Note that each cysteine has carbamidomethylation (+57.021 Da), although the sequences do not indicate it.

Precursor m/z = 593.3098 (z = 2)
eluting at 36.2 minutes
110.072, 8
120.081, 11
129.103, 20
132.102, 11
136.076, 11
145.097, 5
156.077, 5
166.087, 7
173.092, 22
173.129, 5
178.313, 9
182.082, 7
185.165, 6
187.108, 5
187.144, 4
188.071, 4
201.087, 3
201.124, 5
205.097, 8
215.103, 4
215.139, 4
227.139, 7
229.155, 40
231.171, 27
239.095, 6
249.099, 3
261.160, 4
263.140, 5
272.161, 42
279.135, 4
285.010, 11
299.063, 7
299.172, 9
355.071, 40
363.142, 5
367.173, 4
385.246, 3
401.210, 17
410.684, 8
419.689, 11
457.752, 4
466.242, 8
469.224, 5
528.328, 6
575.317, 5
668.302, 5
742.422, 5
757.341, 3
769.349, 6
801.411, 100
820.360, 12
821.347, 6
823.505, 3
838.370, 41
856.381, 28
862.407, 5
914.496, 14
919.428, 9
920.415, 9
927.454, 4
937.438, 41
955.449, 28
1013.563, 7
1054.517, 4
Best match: QSHISDTSVVL
Match confidence: about even
Runners-up: QTHVSDTSVVL (less likely)
Another sequence also explains some of the peaks.
Fragment ions, taking the likeliest candidate: H immonium (110.07) | y(1) (132.10) | y(2) (231.17) | b(8)-H2O²⁺ (419.69) | b(4) (466.24) | b(9)-H2O²⁺ (469.22) | b(6) (668.30) | b(7) (769.35) | b(8)-H2O (838.37) | b(8) (856.38) | a(9) (927.45) | b(9)-H2O (937.44) | b(9) (955.45) | b(10) (1054.52)

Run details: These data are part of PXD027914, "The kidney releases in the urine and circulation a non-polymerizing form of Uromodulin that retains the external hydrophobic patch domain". The analysed material came from Homo sapiens. Peptides were produced with chymotrypsin as the protease. The experiment used HCD for fragmentation.